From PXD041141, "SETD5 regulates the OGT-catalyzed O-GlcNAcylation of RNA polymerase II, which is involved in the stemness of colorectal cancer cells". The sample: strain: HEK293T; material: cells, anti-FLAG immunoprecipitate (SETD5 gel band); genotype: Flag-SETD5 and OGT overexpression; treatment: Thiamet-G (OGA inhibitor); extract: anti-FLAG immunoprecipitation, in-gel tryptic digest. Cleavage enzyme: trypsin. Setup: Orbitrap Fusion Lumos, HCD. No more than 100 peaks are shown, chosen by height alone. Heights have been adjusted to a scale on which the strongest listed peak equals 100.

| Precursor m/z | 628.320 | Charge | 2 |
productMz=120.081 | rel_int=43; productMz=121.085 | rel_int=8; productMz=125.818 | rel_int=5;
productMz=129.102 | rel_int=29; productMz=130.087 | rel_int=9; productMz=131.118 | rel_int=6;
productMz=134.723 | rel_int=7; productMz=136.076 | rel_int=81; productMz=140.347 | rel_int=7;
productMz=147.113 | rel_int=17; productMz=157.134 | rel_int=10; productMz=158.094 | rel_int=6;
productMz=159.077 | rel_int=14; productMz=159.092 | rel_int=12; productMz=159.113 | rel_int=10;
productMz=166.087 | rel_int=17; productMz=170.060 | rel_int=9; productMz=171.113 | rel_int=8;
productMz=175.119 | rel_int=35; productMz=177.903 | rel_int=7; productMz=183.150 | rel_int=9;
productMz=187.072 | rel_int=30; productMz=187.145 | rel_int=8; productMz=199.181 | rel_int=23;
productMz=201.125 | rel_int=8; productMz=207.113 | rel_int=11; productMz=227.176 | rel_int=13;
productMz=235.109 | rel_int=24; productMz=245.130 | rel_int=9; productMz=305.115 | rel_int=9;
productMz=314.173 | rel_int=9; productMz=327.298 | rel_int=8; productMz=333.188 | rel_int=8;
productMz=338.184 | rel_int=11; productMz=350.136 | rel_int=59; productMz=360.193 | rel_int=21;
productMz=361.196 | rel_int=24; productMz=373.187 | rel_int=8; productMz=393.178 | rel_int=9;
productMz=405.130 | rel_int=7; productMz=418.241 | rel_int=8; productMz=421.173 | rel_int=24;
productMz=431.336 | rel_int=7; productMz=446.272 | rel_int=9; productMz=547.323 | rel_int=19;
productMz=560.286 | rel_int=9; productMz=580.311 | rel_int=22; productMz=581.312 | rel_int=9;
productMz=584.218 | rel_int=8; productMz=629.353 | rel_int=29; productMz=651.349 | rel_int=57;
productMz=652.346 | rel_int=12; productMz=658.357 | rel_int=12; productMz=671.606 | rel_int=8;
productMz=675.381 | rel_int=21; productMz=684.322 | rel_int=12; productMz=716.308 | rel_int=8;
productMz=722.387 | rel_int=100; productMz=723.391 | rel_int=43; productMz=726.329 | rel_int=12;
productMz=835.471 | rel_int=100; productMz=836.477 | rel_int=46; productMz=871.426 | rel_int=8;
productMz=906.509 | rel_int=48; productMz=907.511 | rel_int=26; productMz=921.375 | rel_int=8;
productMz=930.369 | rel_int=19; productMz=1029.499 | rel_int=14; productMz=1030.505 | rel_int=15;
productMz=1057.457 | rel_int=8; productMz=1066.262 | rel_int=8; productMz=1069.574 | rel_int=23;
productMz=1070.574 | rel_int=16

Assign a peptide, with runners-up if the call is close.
{"GEYALAAELYR": "99%"}

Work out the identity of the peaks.
y_1 at 175.119, y_2 at 338.184, y_4 at 580.311, y_5 at 651.349, y_6 at 722.387, y_7 at 835.471, y_7^2 at 418.241, y_8 at 906.509, y_9 at 1069.574, b_2 at 187.072, b_3 at 350.136, b_4 at 421.173, y_1-NH3 at 158.094, a_2 at 159.077, a_4 at 393.178, internal YA-CO at 207.113, internal YA at 235.109, internal AEL at 314.173, imm Y at 136.076, y_4 iso1 at 581.312, y_5 iso1 at 652.346, y_6 iso1 at 723.391, y_7 iso1 at 836.477, y_8 iso1 at 907.511, y_9 iso1 at 1070.574

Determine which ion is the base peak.
That's y_7 at m/z 835.471, in other words the last 7 residues (LAAELYR), charge 1+.

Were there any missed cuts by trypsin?
No site was missed.

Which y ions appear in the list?
y1, y2, y4, y5, y6, y7, y8 and y9.